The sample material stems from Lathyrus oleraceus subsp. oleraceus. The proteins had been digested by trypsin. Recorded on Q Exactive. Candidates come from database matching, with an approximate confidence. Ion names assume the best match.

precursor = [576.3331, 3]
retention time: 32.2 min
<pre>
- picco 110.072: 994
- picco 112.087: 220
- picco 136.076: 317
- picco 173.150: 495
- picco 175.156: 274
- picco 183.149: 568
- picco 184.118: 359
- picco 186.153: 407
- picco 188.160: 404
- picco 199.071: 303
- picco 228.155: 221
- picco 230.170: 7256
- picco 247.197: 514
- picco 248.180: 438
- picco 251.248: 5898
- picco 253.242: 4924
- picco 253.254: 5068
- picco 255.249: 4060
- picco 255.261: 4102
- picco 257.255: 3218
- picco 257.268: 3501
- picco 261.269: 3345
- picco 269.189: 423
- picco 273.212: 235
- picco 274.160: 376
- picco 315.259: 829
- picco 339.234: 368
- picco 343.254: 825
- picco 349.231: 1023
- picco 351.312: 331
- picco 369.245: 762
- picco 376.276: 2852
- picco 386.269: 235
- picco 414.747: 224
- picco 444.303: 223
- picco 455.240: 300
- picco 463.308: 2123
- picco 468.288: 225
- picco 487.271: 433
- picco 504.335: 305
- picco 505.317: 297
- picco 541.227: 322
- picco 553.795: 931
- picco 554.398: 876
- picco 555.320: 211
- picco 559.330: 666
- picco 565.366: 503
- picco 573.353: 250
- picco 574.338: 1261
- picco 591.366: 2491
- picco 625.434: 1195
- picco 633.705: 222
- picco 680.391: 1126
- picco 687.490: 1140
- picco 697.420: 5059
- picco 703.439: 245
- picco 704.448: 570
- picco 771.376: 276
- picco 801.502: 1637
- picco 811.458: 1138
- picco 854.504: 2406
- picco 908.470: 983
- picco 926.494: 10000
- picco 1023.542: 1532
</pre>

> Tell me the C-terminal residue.
Lysine, K.

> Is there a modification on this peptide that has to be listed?
Yes. The peptide carries the following: a TMT 6/10/11-plex tag on the N-terminus and a TMT 6/10/11-plex tag on K11.

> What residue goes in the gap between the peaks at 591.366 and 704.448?
Gap 113.082: leucine or isoleucine (L/I), residue mass 113.084.

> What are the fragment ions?
376.276 is y1 +K(tmt); 463.308 is y2 +S; 591.366 is y3 +Q; 704.448 is y4 +I; 801.502 is y5 +P; 386.269 is b1 +(tmt)-R; 697.420 is b4 +PVD; 811.458 is b5 +N; 926.494 is b6 +D; 1023.542 is b7 +P; 573.353 is y3-H2O; 574.338 is y3-NH3; 565.366 is b3-NH3; 680.391 is b4-NH3; 554.398 is a3; 541.227 is internal-PVDND; 112.087 is R-NH3 immonium; 230.170 is tag ion

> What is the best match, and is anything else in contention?
(tmt)-RPVDNDPIQSK(tmt)
Est. probability: 99%